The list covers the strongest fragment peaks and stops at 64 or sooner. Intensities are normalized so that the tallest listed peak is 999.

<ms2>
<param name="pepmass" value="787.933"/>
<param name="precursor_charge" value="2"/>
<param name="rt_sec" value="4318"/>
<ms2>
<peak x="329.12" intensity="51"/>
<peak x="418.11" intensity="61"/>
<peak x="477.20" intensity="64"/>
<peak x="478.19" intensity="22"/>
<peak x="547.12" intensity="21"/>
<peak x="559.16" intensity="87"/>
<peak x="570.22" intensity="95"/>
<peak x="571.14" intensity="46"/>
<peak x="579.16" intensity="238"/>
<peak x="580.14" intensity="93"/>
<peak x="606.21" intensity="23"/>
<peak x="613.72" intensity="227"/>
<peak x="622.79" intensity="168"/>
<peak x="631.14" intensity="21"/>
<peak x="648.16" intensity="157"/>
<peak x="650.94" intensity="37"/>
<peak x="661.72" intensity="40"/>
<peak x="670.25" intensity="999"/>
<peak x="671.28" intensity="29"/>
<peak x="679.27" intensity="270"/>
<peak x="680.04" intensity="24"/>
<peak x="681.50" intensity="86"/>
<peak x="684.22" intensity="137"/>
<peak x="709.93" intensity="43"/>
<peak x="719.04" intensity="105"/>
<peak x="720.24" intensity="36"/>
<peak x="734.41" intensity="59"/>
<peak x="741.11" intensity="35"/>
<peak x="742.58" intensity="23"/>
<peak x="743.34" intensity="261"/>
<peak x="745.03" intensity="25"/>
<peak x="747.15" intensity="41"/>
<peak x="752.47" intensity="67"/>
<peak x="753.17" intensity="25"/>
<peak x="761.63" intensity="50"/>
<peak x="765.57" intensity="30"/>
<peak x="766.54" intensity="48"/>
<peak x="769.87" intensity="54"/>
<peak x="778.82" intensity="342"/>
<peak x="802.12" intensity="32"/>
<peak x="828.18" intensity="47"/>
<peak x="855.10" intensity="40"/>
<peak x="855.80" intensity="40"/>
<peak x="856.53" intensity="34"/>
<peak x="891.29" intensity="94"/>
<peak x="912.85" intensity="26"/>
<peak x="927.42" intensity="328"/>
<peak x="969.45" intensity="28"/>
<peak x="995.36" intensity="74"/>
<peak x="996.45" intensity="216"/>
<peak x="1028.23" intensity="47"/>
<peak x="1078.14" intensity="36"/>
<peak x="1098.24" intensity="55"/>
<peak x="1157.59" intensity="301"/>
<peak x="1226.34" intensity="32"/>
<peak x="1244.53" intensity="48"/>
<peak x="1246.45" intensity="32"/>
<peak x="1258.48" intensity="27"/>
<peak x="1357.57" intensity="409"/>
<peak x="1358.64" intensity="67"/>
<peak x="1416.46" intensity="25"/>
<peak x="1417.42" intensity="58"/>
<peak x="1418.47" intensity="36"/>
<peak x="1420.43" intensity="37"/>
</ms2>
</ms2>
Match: (tmt)-VNQIGSVTESLQA
ID confidence: uncertain, 50%
Competing matches: (tmt)-VNQIGSVTESIQA - uncertain, 50%
Measured neutral mass: 1573.851 Da
Marked peaks under the best match: 329.12 (b1+) | 418.11 (y4+) | 547.12 (y5+) | 631.14 (y6-NH3+) | 648.16 (y6+) | 684.22 (b4+) | 778.82 (parent-H2O++) | 891.29 (y9+) | 927.42 (b7+) | 1157.59 (b9+) | 1244.53 (b10+) | 1246.45 (y12+) | 1357.57 (b11+) | 1358.64 (b11+ iso1)

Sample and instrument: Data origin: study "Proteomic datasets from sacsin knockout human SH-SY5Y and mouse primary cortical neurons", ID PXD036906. This one is from Mus musculus. Enzyme: trypsin. Precursor fragmentation: CID. Fragment tolerance: 0.5 m/z.